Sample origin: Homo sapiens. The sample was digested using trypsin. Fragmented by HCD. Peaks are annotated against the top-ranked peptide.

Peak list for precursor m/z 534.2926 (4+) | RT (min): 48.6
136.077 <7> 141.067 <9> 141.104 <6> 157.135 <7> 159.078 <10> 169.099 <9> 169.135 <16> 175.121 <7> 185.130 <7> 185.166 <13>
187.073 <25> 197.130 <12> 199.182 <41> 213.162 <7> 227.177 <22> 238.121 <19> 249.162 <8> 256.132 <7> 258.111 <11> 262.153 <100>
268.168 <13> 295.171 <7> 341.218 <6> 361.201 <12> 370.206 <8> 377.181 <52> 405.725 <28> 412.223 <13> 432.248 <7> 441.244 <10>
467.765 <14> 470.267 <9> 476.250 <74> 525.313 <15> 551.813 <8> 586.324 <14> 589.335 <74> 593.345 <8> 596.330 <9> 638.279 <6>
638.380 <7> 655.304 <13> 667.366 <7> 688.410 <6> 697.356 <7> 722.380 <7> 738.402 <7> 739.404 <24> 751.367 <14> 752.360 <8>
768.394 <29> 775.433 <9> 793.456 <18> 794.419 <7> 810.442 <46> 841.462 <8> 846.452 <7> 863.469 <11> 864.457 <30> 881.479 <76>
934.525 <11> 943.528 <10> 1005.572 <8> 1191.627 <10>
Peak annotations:
175.121: y1+
262.153: y2+
377.181: y3+
476.250: y4+
589.335: y5+
295.171: y5++
688.410: y6+
775.433: y7+
943.528: y9+
187.073: b2+
258.111: b3+
1191.627: b12+
159.078: a2+
141.104: internal AP-CO
157.135: internal AL-CO
169.099: internal AP
169.135: internal PV-CO
185.130: internal AL
185.166: internal LV-CO
197.130: internal PV
213.162: internal LV
238.121: internal PAS-H2O
256.132: internal PAS
268.168: internal APV
Match: ADAPVALVVHM[Oxidation]APASVLVDSR
Confidence: 0.99
Alternative assignments: -
Error: +7.5 ppm
Bond coverage: 10 of 20
Precursor neutral mass: 2133.141 Da
Residues whose order the peaks leave open: A1-D2, P4-A12, P13-A14